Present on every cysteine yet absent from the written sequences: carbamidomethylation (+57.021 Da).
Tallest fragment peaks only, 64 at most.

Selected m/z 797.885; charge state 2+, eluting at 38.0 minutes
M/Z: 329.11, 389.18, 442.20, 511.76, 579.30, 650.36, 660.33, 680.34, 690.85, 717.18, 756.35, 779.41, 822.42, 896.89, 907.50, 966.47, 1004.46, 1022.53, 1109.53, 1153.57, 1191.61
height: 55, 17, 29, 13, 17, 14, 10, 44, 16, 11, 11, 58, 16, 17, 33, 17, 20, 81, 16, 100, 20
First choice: [Acetyl]-GDNLMDKVTAFGER (confident, 99%)
PTMs: acetylation on the N-terminus
Molecular formula: C67H107N19O24S
Bond coverage: 8 of 13
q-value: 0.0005
Neutral mass: 1593.755 Da
Stretches of unproven order: G1-D2, A10-R14
Fragment ions: [(329.11, "b3"), (511.76, "y9^2"), (579.30, "y5"), (680.34, "y6"), (690.85, "y12^2"), (779.41, "y7"), (907.50, "y8"), (1022.53, "y9"), (1153.57, "y10")]

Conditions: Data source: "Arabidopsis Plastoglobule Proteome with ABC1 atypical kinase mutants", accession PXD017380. The sample comes from Arabidopsis thaliana. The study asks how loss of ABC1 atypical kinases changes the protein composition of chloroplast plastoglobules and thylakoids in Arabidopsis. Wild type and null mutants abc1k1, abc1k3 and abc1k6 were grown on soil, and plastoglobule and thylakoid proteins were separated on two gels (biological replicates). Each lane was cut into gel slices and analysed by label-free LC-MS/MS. Sample conditions: strain: Col-0; time: 2.5 weeks growth; medium: soil, 16 hour photoperiod. Digestion: trypsin. Acquisition was done on Q Exactive.